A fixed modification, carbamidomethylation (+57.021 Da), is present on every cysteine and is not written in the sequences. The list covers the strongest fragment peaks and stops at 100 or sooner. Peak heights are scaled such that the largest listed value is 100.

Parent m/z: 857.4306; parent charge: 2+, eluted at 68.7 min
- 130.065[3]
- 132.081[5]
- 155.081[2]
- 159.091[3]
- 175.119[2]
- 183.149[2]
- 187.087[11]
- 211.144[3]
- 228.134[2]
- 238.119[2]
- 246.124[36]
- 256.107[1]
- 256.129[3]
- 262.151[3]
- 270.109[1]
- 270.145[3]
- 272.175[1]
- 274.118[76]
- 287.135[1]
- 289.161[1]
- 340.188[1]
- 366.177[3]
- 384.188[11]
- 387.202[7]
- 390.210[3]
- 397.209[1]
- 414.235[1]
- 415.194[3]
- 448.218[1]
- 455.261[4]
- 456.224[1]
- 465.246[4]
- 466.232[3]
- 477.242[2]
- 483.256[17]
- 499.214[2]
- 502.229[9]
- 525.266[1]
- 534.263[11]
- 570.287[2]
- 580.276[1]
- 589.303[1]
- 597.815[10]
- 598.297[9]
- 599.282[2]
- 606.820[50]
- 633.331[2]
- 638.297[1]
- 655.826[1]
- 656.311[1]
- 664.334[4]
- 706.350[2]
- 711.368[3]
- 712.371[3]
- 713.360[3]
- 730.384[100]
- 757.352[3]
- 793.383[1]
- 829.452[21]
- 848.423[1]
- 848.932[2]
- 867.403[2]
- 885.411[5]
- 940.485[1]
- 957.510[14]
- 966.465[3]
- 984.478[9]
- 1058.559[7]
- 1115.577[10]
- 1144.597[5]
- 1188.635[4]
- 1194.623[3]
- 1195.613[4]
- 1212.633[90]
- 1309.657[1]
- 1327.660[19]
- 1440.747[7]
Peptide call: SWLDPGTQVPVGSTNR (99%)
Modifications: none; Calculated mass: 1712.8482 Da; Precursor mass error: -0.9 ppm; From protein: Uncharacterized protein (EHO51_09580, A0A3G8M6Z5); Residues: 48-63; Neutral mass: 1712.847 Da
Ions assigned: 175.119 [y1+], 289.161 [y2+], 390.210 [y3+], 477.242 [y4+], 534.263 [y5+], 633.331 [y6+], 730.384 [y7+], 829.452 [y8+], 957.510 [y9+], 1058.559 [y10+], 1115.577 [y11+], 1212.633 [y12+], 606.820 [y12++], 1327.660 [y13+], 664.334 [y13++], 1440.747 [y14+], 274.118 [b2+], 387.202 [b3+], 502.229 [b4+], 599.282 [b5+], 757.352 [b7+], 885.411 [b8+], 984.478 [b9+], 712.371 [y7-H2O+], 713.360 [y7-NH3+], 940.485 [y9-NH3+], 1194.623 [y12-H2O+], 1195.613 [y12-NH3+], 597.815 [y12-H2O++], 1309.657 [y13-H2O+], 655.826 [y13-NH3++], 256.107 [b2-H2O+], 638.297 [b6-H2O+], 867.403 [b8-H2O+], 966.465 [b9-H2O+], 246.124 [a2+], 848.423 [prec-H2O++], 155.081 [int(PG)], 228.134 [int(QV)], 238.119 [int(PGT-H2O)], 256.129 [int(PGT)], 270.109 [int(DPG)], 287.135 [int(GTQ)], 384.188 [int(PGTQ)], 415.194 [int(WLD)], 483.256 [int(PGTQV)], 159.091 [immonium W]

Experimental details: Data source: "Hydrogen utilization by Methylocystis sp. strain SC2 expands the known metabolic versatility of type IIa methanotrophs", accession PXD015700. Taxonomy: Methylocystis hydrogenophila. Experimental condition: strain: SC2; material: cells. The digesting enzyme was trypsin. Instrument of acquisition: Q Exactive.